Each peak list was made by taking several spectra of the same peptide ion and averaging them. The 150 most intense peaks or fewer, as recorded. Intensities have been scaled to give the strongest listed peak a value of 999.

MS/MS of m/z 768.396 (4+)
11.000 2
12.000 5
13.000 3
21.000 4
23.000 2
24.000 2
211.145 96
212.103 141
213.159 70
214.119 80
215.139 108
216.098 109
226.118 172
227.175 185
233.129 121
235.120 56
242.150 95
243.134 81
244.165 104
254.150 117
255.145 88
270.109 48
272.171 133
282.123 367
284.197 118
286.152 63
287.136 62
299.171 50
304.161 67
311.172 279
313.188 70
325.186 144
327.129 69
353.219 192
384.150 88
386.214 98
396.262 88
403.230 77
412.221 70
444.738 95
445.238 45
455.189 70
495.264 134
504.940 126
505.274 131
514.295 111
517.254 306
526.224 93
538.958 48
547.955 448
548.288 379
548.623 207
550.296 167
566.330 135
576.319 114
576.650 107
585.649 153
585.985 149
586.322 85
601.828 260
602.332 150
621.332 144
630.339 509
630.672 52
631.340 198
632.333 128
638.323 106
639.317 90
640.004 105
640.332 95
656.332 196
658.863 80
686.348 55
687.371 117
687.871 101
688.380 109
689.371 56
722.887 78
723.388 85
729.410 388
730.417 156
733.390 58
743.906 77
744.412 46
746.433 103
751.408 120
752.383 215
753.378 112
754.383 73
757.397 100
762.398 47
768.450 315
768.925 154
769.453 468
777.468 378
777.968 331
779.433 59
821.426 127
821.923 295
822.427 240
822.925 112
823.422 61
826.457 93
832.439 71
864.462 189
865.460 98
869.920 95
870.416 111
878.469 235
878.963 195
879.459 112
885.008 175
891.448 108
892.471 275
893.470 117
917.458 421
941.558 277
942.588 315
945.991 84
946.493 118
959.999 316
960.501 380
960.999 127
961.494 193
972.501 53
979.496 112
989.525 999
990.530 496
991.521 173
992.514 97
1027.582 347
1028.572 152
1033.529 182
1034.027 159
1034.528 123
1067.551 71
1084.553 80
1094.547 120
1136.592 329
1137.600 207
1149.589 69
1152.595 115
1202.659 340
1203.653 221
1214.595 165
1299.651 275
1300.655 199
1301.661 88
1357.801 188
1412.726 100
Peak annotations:
| m/z | ion |
|---|---|
| 216.10 | int SAG |
| 255.15 | y2-17 |
| 270.11 | b3 |
| 272.17 | y2 |
| 313.19 | int GAAI |
| 327.13 | b4 |
| 384.15 | b5 |
| 386.21 | y3 |
| 455.19 | b6 |
| 495.26 | y8^2 |
| 517.25 | y4 |
| 526.22 | b7 |
| 630.34 | y5 |
| 631.34 | y5 iso1 |
| 632.33 | b14^2 |
| 639.32 | b8 |
| 729.41 | y6 |
| 730.42 | y6 iso1 |
| 752.38 | b9 |
| 753.38 | b9 iso1 |
| 754.38 | b9 iso2 |
| 762.40 | y12-18^2 |
| 892.47 | y7 |
| 893.47 | y7 iso1 |
| 972.50 | y8-17 |
| 989.53 | y8 |
| 990.53 | y8 iso1 |
| 991.52 | y8 iso2 |
| 992.51 | y8 iso3 |
| 1136.59 | y9 |
| 1137.60 | y9 iso1 |
| 1149.59 | b12 |
| 1299.65 | y10 |
| 1300.66 | y10 iso1 |
| 1301.66 | y10 iso2 |
| 1412.73 | y11 |
Top candidate: Q(-17.03)SAGGAAIIHFLGGIH(+15.99)EIYFPYVLMNPR
Reliability: 0.80
Lower-ranked matches: Q(-17.03)SAGGAAIIH(+15.99)FLGGIHEIYFPYVLMNPR (0.15)
Taxon: Escherichia coli

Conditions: The sample under study is from Escherichia coli. The fragments were produced by HCD.